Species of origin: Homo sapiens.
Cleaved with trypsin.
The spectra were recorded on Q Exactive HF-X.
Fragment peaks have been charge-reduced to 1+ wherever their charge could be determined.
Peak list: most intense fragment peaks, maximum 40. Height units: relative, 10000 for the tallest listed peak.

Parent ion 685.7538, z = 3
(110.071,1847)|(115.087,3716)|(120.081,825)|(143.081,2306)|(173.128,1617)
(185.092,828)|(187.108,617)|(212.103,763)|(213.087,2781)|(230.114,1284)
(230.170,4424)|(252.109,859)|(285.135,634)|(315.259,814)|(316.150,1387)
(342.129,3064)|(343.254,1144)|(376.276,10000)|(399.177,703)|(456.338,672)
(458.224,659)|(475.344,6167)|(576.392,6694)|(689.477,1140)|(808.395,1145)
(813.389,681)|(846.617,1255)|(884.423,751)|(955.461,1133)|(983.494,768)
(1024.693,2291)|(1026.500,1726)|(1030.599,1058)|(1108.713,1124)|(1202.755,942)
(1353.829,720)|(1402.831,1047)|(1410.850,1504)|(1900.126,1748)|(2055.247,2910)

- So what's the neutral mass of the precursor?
  2054.240 Da, the result of (m/z minus 1.00728) times 3.

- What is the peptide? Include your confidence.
  (tmt)-IITFQDFDK(tmt)LK(tmt) (99%)

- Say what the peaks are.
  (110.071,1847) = unknown|(115.087,3716) = unknown|(120.081,825) = immonium F|(143.081,2306) = unknown|(173.128,1617) = unknown
(185.092,828) = unknown|(187.108,617) = unknown|(212.103,763) = unknown|(213.087,2781) = unknown|(230.114,1284) = unknown
(230.170,4424) = tag ion|(252.109,859) = unknown|(285.135,634) = unknown|(315.259,814) = a1|(316.150,1387) = unknown
(342.129,3064) = unknown|(343.254,1144) = b1|(376.276,10000) = y1|(399.177,703) = unknown|(456.338,672) = b2
(458.224,659) = unknown|(475.344,6167) = unknown|(576.392,6694) = unknown|(689.477,1140) = unknown|(808.395,1145) = unknown
(813.389,681) = unknown|(846.617,1255) = y3|(884.423,751) = unknown|(955.461,1133) = unknown|(983.494,768) = unknown
(1024.693,2291) = unknown|(1026.500,1726) = unknown|(1030.599,1058) = unknown|(1108.713,1124) = y5|(1202.755,942) = unknown
(1353.829,720) = unknown|(1402.831,1047) = unknown|(1410.850,1504) = unknown|(1900.126,1748) = unknown|(2055.247,2910) = p

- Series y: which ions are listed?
  y1, y3 and y5.

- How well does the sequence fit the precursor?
  +0.5 ppm, based on a calculated m/z of 685.7534.

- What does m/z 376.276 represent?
  The identity of the m/z 376.276 peak is y1: the last residue (K), charge 1+.